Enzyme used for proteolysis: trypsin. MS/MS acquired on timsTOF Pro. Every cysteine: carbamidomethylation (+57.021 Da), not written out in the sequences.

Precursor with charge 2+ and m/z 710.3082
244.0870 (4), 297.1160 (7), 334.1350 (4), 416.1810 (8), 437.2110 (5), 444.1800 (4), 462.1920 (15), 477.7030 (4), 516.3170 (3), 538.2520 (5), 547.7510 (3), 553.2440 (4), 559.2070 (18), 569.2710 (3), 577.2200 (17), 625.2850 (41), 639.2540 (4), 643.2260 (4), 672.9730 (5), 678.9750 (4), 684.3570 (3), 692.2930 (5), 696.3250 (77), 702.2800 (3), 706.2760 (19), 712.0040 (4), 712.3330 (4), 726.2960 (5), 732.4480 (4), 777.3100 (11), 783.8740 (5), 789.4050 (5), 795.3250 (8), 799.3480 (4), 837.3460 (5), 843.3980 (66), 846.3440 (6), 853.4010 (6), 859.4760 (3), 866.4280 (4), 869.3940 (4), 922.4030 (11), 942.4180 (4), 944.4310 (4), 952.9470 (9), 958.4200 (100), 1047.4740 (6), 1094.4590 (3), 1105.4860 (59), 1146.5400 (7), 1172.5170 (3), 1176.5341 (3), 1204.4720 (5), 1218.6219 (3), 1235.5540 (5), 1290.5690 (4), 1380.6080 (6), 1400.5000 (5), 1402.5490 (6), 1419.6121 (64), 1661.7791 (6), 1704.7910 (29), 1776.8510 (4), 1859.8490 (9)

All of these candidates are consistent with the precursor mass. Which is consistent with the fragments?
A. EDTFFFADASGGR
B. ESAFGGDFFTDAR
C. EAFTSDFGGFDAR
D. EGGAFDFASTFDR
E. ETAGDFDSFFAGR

D fits best.

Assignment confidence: firm, 99%
Fragment ions: {"244.0870": "b3", "297.1160": "b4-H2O", "334.1350": "int. AFD", "437.2110": "y3", "444.1800": "b5-H2O", "462.1920": "b5", "538.2520": "y4", "553.2440": "y9++", "559.2070": "b6-H2O", "577.2200": "b6", "625.2850": "y5", "696.3250": "y6", "706.2760": "b7-H2O", "777.3100": "b8-H2O", "795.3250": "b8", "843.3980": "y7", "958.4200": "y8", "1105.4860": "y9", "1176.5341": "y10", "1290.5690": "y12", "1419.6121": "precursor"}